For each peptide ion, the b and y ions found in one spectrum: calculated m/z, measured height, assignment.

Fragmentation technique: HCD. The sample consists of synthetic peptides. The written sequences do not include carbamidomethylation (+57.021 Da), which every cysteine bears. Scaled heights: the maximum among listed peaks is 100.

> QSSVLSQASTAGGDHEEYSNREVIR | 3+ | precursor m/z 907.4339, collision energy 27
175.1190 Th, 7.7 <y1+>
216.0979 Th, 10.8 <b2+>
402.1983 Th, 10.8 <b4+>
716.3524 Th, 24.6 <y11++>
830.8873 Th, 10.8 <y14++>
866.4059 Th, 10.8 <y15++>
916.9297 Th, 12.3 <y16++>
960.4457 Th, 55.4 <y17++>
995.9643 Th, 60.0 <y18++>
1059.9935 Th, 20.0 <y19++>
1103.5096 Th, 100.0 <y20++>
1160.0516 Th, 61.5 <y21++>
1253.1018 Th, 10.8 <y23++>
1296.6179 Th, 4.6 <y24++>

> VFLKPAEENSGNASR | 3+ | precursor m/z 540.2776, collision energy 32
175.1190 Th, 15.0 <y1+>
224.1192 Th, 1.0 <y4++>
247.1441 Th, 68.0 <b2+>
262.1510 Th, 15.0 <y2+>
296.1459 Th, 4.0 <y6++>
333.1881 Th, 25.0 <y3+>
360.2282 Th, 9.0 <b3+>
447.2310 Th, 28.0 <y4+>
457.7527 Th, 2.0 <b8++>
488.3231 Th, 1.0 <b4+>
504.2525 Th, 100.0 <y5+>
566.2549 Th, 82.0 <y11++>
591.2845 Th, 78.0 <y6+>
630.3024 Th, 40.0 <y12++>
656.4130 Th, 4.0 <b6+>
679.3409 Th, 1.0 <b13++>
686.8444 Th, 21.0 <y13++>
705.3275 Th, 46.0 <y7+>
760.3786 Th, 17.0 <y14++>
785.4556 Th, 13.0 <b7+>
834.3701 Th, 19.0 <y8+>
914.4982 Th, 18.0 <b8+>
963.4126 Th, 10.0 <y9+>
1028.5411 Th, 5.0 <b9+>
1034.4497 Th, 10.0 <y10+>
1131.5026 Th, 70.0 <y11+>
1259.5974 Th, 2.0 <y12+>

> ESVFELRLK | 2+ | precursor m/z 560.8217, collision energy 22
147.1128 Th, 18.9 <y1+>
217.0819 Th, 18.9 <b2+>
260.1969 Th, 16.8 <y2+>
316.1503 Th, 24.2 <b3+>
403.2502 Th, 17.9 <y6++>
416.2980 Th, 21.1 <y3+>
452.7844 Th, 50.5 <y7++>
463.2187 Th, 8.4 <b4+>
496.3004 Th, 33.7 <y8++>
529.3820 Th, 38.9 <y4+>
592.2613 Th, 8.4 <b5+>
658.4246 Th, 45.3 <y5+>
705.3454 Th, 2.1 <b6+>
805.4930 Th, 100.0 <y6+>
861.4465 Th, 11.6 <b7+>
904.5615 Th, 16.8 <y7+>
974.5306 Th, 13.7 <b8+>

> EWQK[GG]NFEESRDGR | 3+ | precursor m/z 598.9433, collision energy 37
175.1190 Th, 9.0 <y1+>
232.1404 Th, 89.0 <y2+>
295.6539 Th, 31.0 <y5++>
316.1292 Th, 4.0 <b2+>
347.1674 Th, 11.0 <y3+>
360.1752 Th, 16.0 <y6++>
424.6965 Th, 14.0 <y7++>
498.2307 Th, 41.0 <y8++>
555.2521 Th, 100.0 <y9++>
590.3005 Th, 5.0 <y5+>
676.3211 Th, 54.0 <y10++>
719.3431 Th, 4.0 <y6+>
740.3504 Th, 37.0 <y11++>
833.3900 Th, 4.0 <y12++>
848.3857 Th, 3.0 <y7+>